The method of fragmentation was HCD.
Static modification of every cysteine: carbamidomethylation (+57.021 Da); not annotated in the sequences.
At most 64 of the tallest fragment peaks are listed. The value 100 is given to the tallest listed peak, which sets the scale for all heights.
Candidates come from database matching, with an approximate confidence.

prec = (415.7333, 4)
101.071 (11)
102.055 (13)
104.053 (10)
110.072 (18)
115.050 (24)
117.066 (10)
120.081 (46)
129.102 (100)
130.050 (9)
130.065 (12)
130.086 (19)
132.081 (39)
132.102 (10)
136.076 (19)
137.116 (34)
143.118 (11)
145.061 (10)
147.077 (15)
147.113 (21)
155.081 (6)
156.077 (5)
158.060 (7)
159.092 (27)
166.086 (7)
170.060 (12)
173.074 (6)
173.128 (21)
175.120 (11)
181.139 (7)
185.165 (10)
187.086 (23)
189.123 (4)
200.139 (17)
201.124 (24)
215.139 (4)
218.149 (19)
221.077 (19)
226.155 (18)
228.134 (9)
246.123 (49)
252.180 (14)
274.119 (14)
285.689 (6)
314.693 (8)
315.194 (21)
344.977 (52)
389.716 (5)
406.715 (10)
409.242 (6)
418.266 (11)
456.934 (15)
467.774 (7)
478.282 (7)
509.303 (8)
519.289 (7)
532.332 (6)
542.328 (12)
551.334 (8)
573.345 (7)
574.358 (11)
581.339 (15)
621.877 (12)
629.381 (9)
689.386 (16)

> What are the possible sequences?
1. SWGSPKVTKDGVTVAK - high, 99%

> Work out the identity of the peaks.
129.102 y1-H2O, 130.086 y1-NH3, 147.113 y1, 159.092 immonium W, 200.139 y2-H2O, 201.124 y2-NH3, 218.149 y2, 246.123 a2, 274.119 b2, 409.242 y8++, 418.266 y4, 509.303 y10++, 573.345 y11++, 574.358 y6, 621.877 y12++, 689.386 y7

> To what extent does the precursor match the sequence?
m/z calculated: 415.7321. Resulting error: +3.0 ppm.

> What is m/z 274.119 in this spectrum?
mz=274.119; ion=b2; description=the first 2 residues (SW), charge 1+

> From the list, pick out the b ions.
b2.